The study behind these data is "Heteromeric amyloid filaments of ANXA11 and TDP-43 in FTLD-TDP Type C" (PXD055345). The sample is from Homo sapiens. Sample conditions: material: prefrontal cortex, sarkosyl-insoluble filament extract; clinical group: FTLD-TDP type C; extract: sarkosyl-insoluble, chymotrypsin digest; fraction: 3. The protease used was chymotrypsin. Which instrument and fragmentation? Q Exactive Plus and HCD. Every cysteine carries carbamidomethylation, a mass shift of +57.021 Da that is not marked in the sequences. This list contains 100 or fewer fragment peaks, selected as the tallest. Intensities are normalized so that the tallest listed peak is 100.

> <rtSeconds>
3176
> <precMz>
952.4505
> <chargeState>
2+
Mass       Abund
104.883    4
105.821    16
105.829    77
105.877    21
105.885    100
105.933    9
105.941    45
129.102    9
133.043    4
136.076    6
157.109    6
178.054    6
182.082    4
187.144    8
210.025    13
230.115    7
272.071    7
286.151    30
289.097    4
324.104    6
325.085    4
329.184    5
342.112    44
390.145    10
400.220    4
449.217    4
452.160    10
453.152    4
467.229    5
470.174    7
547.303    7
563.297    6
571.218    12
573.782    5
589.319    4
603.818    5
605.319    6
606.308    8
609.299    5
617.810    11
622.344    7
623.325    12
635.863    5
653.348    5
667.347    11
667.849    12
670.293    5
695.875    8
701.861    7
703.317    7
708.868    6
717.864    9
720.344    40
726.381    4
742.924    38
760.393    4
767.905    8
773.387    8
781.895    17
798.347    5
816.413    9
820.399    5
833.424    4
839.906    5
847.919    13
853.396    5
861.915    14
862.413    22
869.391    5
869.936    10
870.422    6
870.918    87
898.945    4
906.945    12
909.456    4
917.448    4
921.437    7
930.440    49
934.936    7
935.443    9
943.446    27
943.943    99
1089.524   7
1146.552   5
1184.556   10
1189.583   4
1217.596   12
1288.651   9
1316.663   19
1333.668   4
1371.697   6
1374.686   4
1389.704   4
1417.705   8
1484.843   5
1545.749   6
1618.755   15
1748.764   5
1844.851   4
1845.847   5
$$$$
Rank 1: REYRDLTTAGAVTQCY - firm
Mass error: -1.6 ppm
Explained intensity: 44%
Bonds covered: 12 of 15
Source protein: Large ribosomal subunit protein eL20 (RPL18A, Q02543)
Residues: 95-110
Observed mass: 1902.886 Da
Residues the ladder does not order: R1-E2, G10-A11
Fragment ions:
| m/z | ion |
|---|---|
| 182.082 | y1 |
| 342.112 | y2 |
| 470.174 | y3 |
| 571.218 | y4 |
| 670.293 | y5 |
| 798.347 | y7 |
| 869.391 | y8 |
| 1184.556 | y11 |
| 1618.755 | y14 |
| 286.151 | b2 |
| 449.217 | b3 |
| 605.319 | b4 |
| 720.344 | b5 |
| 833.424 | b6 |
| 617.810 | b11²⁺ |
| 1333.668 | b12 |
| 667.347 | b12²⁺ |
| 717.864 | b13²⁺ |
| 781.895 | b14²⁺ |
| 861.915 | b15²⁺ |
| 324.104 | y2-H2O |
| 452.160 | y3-H2O |
| 453.152 | y3-NH3 |
| 703.317 | b5-NH3 |
| 816.413 | b6-NH3 |
| 917.448 | b7-NH3 |
| 1089.524 | b9-NH3 |
| 1146.552 | b10-NH3 |
| 573.782 | b10-NH3²⁺ |
| 1217.596 | b11-NH3 |
| 609.299 | b11-NH3²⁺ |
| 1316.663 | b12-NH3 |
| 1417.705 | b13-NH3 |
| 708.868 | b13-H2O²⁺ |
| 1545.749 | b14-NH3 |
| 773.387 | b14-NH3²⁺ |
| 853.396 | b15-NH3²⁺ |
| 943.446 | precursor-H2O²⁺ |
| 943.943 | precursor-NH3²⁺ |
| 230.115 | int TAG |
| 329.184 | int VTQ |
| 390.145 | int TQC |
| 400.220 | int AVTQ |
| 133.043 | immonium C(cam) |
| 136.076 | immonium Y |
| 667.849 | b12²⁺ M+1 |
| 862.413 | b15²⁺ M+1 |